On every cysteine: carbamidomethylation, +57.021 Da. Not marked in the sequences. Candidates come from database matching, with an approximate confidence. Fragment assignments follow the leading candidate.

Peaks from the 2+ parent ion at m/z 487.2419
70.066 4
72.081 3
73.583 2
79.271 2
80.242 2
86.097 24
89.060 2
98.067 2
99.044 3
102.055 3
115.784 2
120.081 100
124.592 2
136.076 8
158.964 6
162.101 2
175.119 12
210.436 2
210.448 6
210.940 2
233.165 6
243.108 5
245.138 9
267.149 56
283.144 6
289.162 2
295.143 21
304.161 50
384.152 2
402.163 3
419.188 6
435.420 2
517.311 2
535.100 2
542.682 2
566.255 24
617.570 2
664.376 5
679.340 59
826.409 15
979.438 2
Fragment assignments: Imm-L/I = 86.10 | Imm-E = 102.06 | Imm-F = 120.08 | y(1) = 175.12 | a(2) = 267.15 | b(2) = 295.14 | y(2) = 304.16 | y(3)-NH3 = 402.16 | y(3) = 419.19 | y(4) = 566.26 | y(5) = 679.34 | y(6) = 826.41
Rank 1: FFLFDER
Est. probability: 99%
Elemental formula: C48H64N10O12
Calculated monoisotopic mass: 972.4705 Da
Share of listed intensity explained: 80%
Cleavages seen: 6 of 6
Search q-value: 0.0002
From protein: ABC-type dipeptide/oligopeptide/nickel transport system, permease component (NCAV_1566, A0A2K5ASX2)
Protein positions: 213-219
Protein's organism: Candidatus Nitrosocaldus

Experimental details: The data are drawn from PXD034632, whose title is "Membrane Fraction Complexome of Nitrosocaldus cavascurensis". Sample: Candidatus Nitrosocaldus cavascurensis. Sample details: material: cell membrane fraction; medium: freshwater medium with 1 mM ammonium chloride and 1 mM pyruvate; setting: bioreactor batch culture at 68 °C, pH 7.0; extract: n-dodecyl-beta-D-maltoside solubilized membrane proteins, blue-native PAGE gel bands. Proteolytic enzyme: trypsin. Instrument for these spectra: Q Exactive HF. Note that fragments of known charge are reported as if singly charged.